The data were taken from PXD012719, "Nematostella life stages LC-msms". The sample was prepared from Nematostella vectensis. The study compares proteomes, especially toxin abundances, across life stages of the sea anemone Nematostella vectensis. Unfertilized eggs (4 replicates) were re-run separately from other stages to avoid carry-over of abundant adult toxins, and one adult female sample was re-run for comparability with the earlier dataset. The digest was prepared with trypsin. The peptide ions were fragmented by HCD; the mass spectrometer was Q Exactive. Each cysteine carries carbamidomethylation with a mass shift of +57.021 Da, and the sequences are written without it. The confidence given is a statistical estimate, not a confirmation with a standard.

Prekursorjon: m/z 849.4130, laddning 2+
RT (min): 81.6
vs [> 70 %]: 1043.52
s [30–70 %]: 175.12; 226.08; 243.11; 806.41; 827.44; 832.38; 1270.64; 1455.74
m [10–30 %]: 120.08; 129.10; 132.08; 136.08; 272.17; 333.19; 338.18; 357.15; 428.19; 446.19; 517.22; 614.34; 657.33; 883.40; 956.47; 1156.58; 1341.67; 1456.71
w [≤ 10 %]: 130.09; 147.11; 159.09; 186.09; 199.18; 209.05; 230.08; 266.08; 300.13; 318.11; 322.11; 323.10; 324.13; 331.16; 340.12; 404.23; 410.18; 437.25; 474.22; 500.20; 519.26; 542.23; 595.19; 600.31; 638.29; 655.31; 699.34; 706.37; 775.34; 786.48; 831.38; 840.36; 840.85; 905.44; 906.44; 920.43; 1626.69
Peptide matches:
1) NQNANISEGLGYVYR | 99%
Theoretical neutral mass: 1696.8169 Da; Precursor mass error: -3.2 ppm; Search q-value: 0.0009; Termini: one end was not made by the enzyme; Order not shown by the fragments: N1-Q2, G9-L10
Assigned peaks:
175.12: y1
338.18: y2
437.25: y3
600.31: y4
657.33: y5
827.44: y7
956.47: y8
1043.52: y9
1156.58: y10
1270.64: y11
1341.67: y12
1455.74: y13
243.11: b2
357.15: b3
428.19: b4
542.23: b5
655.31: b6
226.08: b2-NH3
340.12: b3-NH3
410.18: b4-H2O
638.29: b6-NH3
186.09: internal-NA
136.08: Y immonium